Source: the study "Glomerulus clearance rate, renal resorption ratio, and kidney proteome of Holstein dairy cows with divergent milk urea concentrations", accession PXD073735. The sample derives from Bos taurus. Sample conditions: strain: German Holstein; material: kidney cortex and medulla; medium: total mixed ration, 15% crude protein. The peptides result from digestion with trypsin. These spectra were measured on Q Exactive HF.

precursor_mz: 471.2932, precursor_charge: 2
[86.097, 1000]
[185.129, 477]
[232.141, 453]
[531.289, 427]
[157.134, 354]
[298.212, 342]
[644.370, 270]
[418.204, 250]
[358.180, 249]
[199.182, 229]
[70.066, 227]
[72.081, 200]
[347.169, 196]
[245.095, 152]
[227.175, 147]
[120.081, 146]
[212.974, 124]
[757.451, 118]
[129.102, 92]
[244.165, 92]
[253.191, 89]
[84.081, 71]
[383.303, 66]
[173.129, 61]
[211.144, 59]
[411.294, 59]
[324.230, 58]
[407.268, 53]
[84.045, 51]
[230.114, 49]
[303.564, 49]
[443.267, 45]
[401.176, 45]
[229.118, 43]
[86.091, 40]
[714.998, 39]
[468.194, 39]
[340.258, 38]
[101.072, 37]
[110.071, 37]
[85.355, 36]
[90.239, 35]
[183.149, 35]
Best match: ALLILAN[+0.9840]GR
Match probability: 99%
PTMs: deamidation on N7; Formula: C42H76N12O12; Intensity explained: 67%; Bond coverage: 6 of 8; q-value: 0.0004; Residues the ladder does not order: A1-L2, G8-R9
Assignments: 86.097 Imm-L/I, 185.129 b2, 232.141 y2, 531.289 y5, 157.134 a2, 298.212 b3, 644.370 y6, 418.204 y4, 199.182 internal-LL-CO, 347.169 y3, 227.175 internal-LL, 757.451 y7, 383.303 a4, 411.294 b4, 401.176 y4-NH3, 340.258 internal-LLI